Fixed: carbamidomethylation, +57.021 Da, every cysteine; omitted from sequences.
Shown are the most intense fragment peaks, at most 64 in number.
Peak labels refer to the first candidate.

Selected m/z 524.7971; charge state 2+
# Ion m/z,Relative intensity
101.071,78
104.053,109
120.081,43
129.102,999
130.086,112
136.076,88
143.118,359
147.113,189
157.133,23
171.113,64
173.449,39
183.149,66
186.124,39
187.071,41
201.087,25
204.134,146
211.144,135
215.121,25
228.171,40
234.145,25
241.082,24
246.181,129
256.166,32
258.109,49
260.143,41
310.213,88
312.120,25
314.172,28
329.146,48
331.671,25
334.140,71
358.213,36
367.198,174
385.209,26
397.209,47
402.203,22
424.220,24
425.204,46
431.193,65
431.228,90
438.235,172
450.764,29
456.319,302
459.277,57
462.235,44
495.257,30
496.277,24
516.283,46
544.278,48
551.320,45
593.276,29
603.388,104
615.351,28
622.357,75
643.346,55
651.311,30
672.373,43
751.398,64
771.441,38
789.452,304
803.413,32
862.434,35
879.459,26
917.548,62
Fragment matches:
147.11 y1
246.18 y2
456.32 y4
603.39 y5
789.45 y7
917.55 y8
459.28 y8^2+
260.14 b2
593.28 b5
803.41 b7
129.10 y1-H2O
130.09 y1-NH3
228.17 y2-H2O
771.44 y7-H2O
450.76 y8-NH3^2+
516.28 precursor-NH3^2+
310.21 PLV internal
334.14 GEF internal
358.21 FPL internal
431.19 GEFP internal
462.24 KGEF internal
104.05 M immonium
120.08 F immonium
Peptide: MKGEFPLVK [almost certain, 99%]
Modified residues: none | Theoretical neutral mass: 1047.5787 Da | Precursor error: +0.9 ppm | Intensity explained: 54% | Backbone bonds with an ion: 6 of 8 | Protein: Ferritin-like protein (HMPREF0397_0956, D5RCM1) | Organism: Fusobacterium nucleatum | Observed mass: 1047.580 Da
Further peaks fit a co-eluting peptide: GIQEAIAYGK (2+, m/z 525.28): b2 171.11, y2 204.13, y3 367.20, y4 438.24, y5 551.32, y6 622.36, y7 751.40, y8 879.46

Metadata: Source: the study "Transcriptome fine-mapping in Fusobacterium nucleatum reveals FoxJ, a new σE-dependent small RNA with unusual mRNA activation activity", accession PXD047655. Sample species: Fusobacterium nucleatum subsp. nucleatum ATCC 23726. Recorded for this sample: strain: ATCC 23726; material: cells; genome: NZ_CP028109.1. The peptides result from digestion with trypsin. Measured on Orbitrap Fusion (HCD).